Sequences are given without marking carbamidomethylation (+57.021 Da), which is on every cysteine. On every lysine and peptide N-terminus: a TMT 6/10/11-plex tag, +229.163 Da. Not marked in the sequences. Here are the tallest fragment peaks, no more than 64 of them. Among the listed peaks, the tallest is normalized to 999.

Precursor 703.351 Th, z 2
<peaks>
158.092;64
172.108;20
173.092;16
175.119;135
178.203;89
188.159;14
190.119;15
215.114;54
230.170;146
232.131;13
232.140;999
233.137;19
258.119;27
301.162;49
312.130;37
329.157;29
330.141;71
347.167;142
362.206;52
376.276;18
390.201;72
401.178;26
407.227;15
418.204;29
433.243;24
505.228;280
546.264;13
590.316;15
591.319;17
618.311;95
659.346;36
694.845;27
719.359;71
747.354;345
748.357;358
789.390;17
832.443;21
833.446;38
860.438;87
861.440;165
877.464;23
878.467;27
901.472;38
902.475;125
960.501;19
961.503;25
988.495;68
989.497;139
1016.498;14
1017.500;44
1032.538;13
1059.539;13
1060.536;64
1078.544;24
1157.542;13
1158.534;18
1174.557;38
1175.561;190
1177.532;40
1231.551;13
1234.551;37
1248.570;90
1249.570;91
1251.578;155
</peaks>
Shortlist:
1) CDLEIQAN(+0.98)GR, probability 0.99
Monoisotopic mass: 1404.6870 Da; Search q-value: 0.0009; Observed mass: 1404.687 Da; Order taken from the database: none
Annotation: 158.092 (y_1-NH3), 175.119 (y_1), 215.114 (y_2-NH3), 230.170 (tag ion), 232.140 (y_2), 329.157 (y_3-H2O), 330.141 (y_3-NH3), 347.167 (y_3), 362.206 (a_1), 390.201 (b_1), 401.178 (y_4-NH3), 418.204 (y_4), 505.228 (b_2), 546.264 (y_5), 590.316 (a_3), 618.311 (b_3), 659.346 (y_6), 719.359 (a_4), 747.354 (b_4), 832.443 (a_5), 860.438 (b_5), 901.472 (y_8), 960.501 (a_6), 988.495 (b_6), 1016.498 (y_9), 1059.539 (b_7), 1157.542 (b_8-NH3), 1174.557 (b_8)

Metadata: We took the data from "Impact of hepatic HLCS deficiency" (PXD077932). Sample origin: Mus musculus. The sample: run type: fraction series; material: liver; genotype: Hlcs floxed; time: 24 h fasted; tmt mix: eGFP-injected control and iCre-injected Hlcs liver knockout; fraction: 6. The digestion used trypsin. Spectra from Orbitrap Fusion Lumos, fragmentation method HCD.